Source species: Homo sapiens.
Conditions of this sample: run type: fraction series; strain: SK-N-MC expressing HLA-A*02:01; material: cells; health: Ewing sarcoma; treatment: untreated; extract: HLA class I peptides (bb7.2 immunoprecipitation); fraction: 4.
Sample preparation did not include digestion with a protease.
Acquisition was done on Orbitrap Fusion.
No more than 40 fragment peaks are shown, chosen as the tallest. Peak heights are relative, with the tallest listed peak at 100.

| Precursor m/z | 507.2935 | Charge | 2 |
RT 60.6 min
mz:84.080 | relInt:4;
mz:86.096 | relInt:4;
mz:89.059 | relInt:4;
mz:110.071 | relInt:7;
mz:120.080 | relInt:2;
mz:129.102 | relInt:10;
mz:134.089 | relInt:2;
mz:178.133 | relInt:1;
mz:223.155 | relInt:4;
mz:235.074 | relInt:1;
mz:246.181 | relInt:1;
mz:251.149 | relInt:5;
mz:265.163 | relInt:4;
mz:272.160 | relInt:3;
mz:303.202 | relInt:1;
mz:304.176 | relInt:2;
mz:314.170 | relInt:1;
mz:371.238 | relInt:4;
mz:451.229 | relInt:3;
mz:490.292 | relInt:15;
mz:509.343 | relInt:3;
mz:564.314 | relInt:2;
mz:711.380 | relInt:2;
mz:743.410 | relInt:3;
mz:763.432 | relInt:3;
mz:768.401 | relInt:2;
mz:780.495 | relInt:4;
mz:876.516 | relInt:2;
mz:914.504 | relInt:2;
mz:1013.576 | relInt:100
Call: HLAEIFGKV 99%
Elemental formula: C48H76N12O12; Matched intensity: 73%; Backbone bonds with an ion: 6 of 8; Protein match: Importin-8 (IPO8, O15397); Taxon: Homo sapiens; Precursor neutral mass: 1012.572 Da
Assignments: 84.080 -> K-NH3 immonium; 86.096 -> L/I immonium; 110.071 -> H immonium; 120.080 -> F immonium; 223.155 -> a2; 246.181 -> y2; 251.149 -> b2; 303.202 -> y3; 304.176 -> b3-H2O; 314.170 -> internal LAE; 451.229 -> b4; 564.314 -> b5; 711.380 -> b6; 763.432 -> y7; 768.401 -> b7; 876.516 -> y8; 1013.576 -> p